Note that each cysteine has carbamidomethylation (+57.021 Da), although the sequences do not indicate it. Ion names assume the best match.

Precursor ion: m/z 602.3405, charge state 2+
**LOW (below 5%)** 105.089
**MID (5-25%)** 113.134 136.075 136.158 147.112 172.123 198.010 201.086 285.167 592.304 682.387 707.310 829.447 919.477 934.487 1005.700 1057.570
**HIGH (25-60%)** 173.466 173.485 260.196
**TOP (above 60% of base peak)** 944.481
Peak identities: 147.112 y1, 260.196 y2, 934.487 y8, 682.387 b6, 829.447 b7, 944.481 b8, 1057.570 b9
Possible identities:
  IRPDSIFDIK: 0.99
Calculated monoisotopic mass: 1202.6659 Da; From protein: Aspartate-semialdehyde dehydrogenase (hom2, B6JV33); Position in protein: 319-328; Organism: Schizosaccharomyces japonicus; Neutral mass: 1202.666 Da

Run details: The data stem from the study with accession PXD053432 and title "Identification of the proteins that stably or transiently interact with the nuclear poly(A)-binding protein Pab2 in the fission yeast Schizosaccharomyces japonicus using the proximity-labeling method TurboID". organism=Schizosaccharomyces japonicus. Experimental condition: material: vegetative cells; genotype: parental strain (untagged); treatment: no bait (parental control); extract: streptavidin enrichment of biotinylated proteins. The digestion used trypsin. Data were collected with HCD fragmentation on Orbitrap Fusion.